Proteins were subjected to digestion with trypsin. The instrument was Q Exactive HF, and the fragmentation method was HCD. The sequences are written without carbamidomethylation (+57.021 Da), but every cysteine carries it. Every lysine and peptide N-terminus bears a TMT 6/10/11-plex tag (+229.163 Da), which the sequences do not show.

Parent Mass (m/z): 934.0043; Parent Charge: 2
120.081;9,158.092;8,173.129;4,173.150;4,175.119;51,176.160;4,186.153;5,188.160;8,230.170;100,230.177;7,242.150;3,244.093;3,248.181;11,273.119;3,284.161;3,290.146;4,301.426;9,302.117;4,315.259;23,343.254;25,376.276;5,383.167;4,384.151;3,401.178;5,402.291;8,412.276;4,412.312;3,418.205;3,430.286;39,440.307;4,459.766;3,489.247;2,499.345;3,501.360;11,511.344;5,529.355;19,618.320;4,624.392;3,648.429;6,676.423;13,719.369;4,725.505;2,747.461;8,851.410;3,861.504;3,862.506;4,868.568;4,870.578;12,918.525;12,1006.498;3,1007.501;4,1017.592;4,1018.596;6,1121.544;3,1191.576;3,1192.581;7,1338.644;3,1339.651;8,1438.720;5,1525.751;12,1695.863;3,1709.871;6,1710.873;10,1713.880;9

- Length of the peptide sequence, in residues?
  15 amino acid residues.

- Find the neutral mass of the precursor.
  In daltons, 1865.994, from (m/z − 1.00728) × 2.

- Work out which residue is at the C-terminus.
  Arginine, symbol R.

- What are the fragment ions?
  y(1) +R 175.12 | y(2) +D 290.15 | y(3) +Q 418.21 | y(5) +SI 618.32 | y(6) +T 719.37 | y(9) +GVM 1006.50 | y(11) +AN 1191.58 | y(12) +F 1338.64 | b(1) +L 343.25 | b(2) +S 430.29 | b(3) +V 529.36 | b(4) +F 676.42 | b(5) +A 747.46 | b(6) +N 861.50 | b(7) +G 918.53 | b(8) +V 1017.59 | y(1)-NH3 158.09 | y(2)-NH3 273.12 | y(3)-NH3 401.18 | b(2)-H2O 412.28 | b(3)-H2O 511.34 | a(1) 315.26 | a(2) 402.29 | a(3) 501.36 | a(4) 648.43 | int. IQ 242.15 | int. QD 244.09 | imm(F) 120.08 | cleaved tag 230.17 | y(9) isotope 1007.50

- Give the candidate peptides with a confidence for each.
  LSVFANGVMTSIQDR (confident)

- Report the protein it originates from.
  ADP-ribosylation factor GTPase-activating protein 3 (Arfgap3, Q9D8S3), residues 506 to 520.

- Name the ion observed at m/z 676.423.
  Assignment for m/z 676.423: b(4), i.e. the first 4 residues (LSVF), charge 1+.

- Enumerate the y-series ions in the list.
  y1, y2, y3, y5, y6, y9, y11 and y12.